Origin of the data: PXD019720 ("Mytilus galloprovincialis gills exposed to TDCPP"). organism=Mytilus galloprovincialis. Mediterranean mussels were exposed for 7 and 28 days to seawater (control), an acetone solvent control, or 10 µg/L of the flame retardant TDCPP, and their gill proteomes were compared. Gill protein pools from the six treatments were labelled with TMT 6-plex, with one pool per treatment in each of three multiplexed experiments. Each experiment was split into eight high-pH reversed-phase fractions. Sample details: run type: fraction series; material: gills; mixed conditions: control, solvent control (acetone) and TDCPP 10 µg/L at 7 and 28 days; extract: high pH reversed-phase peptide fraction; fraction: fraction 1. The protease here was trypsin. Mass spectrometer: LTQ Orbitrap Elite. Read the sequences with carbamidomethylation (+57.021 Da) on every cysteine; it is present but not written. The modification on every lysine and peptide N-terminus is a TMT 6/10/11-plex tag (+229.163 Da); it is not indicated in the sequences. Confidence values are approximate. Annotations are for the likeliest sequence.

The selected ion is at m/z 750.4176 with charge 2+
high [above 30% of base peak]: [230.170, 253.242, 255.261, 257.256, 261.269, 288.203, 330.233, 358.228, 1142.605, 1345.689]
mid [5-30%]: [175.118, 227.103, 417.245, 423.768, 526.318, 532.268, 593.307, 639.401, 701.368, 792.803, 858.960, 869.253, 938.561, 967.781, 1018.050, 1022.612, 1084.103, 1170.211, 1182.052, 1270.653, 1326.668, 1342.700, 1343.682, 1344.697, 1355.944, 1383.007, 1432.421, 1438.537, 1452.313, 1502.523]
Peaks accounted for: 175.118 y1 +R, 288.203 y2 +L, 417.245 y3 +E, 532.268 y4 +D, 1142.605 y10, 358.228 b1 +Q, 526.318 b3 +PA, 639.401 b4 +I, 330.233 a1, 230.170 tag ion
Best hit: QPAILTDDELR
Match probability: 0.99
PTMs: only the fixed ones
Formula: C62[13C]4H111N16[15N]O22
Calculated monoisotopic mass: 1498.8194 Da
Error: +0.8 ppm
Share of listed intensity explained: 33%
Cleavages seen: 7 of 10
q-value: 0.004
From protein: TRIM56 (MGAL_10B060186, A0A8B6C408)
Taxon: Mytilus galloprovincialis
Stretches of unproven order: P2-A3, L5-D7